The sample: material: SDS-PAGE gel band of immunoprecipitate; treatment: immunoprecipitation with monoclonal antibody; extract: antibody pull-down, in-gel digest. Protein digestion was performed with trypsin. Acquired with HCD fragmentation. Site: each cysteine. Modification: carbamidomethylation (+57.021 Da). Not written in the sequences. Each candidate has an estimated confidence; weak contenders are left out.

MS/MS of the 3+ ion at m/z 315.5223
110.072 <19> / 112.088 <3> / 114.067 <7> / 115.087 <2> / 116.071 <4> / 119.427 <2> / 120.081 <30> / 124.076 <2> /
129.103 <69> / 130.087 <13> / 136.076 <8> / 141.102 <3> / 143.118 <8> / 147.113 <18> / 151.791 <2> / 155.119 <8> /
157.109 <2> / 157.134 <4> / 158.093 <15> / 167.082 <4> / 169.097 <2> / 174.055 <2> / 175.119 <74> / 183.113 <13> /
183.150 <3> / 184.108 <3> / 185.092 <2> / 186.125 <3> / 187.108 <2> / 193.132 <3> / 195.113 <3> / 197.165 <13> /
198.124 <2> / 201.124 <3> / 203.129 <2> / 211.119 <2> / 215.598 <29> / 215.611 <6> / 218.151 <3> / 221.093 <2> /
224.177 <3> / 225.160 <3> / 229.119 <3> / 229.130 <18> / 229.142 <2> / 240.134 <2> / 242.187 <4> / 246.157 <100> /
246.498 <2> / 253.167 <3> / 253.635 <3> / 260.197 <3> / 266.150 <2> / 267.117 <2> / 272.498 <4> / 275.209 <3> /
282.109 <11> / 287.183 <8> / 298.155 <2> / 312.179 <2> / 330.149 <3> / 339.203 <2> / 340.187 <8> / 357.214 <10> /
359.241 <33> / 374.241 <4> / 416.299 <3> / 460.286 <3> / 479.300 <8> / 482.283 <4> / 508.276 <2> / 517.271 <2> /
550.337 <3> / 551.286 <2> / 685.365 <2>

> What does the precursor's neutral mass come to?
943.545 Da. Working: subtract the proton mass 1.00728 from the m/z, then multiply by 3.

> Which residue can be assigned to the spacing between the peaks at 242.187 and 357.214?
Gap of 115.027 observed, consistent with residue mass 115.027 for aspartate (D).

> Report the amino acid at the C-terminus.
That is arginine (R).

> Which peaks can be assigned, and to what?
- 175.119: y1 +R
- 246.157: y2 +A
- 359.241: y3 +I
- 460.286: y4 +T
- 242.187: b2 +KL
- 357.214: b3 +D
- 157.109: y1-H2O
- 158.093: y1-NH3
- 229.130: y2-NH3
- 685.365: y6-H2O
- 224.177: b2-H2O
- 225.160: b2-NH3
- 339.203: b3-H2O
- 340.187: b3-NH3
- 201.124: LD-CO internal
- 229.119: LD internal
- 112.088: imm R-NH3

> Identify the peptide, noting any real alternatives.
KLDQTIAR 99%